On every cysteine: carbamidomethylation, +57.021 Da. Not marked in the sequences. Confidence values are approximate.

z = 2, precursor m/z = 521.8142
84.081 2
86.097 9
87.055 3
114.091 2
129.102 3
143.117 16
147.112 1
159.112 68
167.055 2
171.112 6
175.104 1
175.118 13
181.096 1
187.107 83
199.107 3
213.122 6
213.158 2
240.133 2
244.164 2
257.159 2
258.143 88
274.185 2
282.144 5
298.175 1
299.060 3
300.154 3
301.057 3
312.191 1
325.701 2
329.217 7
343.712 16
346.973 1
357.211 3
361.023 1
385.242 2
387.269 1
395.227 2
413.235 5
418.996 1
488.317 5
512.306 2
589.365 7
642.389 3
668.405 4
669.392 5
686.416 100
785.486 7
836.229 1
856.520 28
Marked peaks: 86.10 = Imm-L/I, 143.12 = int. VA-28, 159.11 = a2, 171.11 = int. VA, 175.12 = y1, 181.10 = int. PT-18, 187.11 = b2, 199.11 = int. PT, 213.16 = int. LV, 240.13 = b3-18, 257.16 = y2-17, 258.14 = b3, 274.19 = y2, 282.14 = int. PTT-18, 298.18 = int. VPT, 300.15 = int. PTT, 329.22 = a4, 343.71 = y6^2, 357.21 = b4, 387.27 = y3, 413.24 = int. PTTL, 488.32 = y4, 512.31 = int. PTTLV, 589.37 = y5, 668.41 = y6-18, 669.39 = y6-17, 686.42 = y6, 785.49 = y7, 856.52 = y8
Best match: SVAVPTTLVR
Reliability: high
Molecular formula: C46H83N13O14
Intensity explained: 92%
Bonds covered: 8 of 9
Protein's organism: Nitrospira moscoviensis
Order not shown by the fragments: S1-V2

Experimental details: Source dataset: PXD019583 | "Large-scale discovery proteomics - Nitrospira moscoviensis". Sample from Nitrospira moscoviensis. The sample: run type: fraction series; strain: M-1; genome: NZ_CP011801.1; material: cells; medium: NOB mineral salts medium with nitrite; setting: membrane bioreactor, steady state; extract: soluble protein fraction, high pH reversed-phase fractionated; fraction: high pH fraction 5. The proteins were cleaved with trypsin. Data were collected on Q Exactive.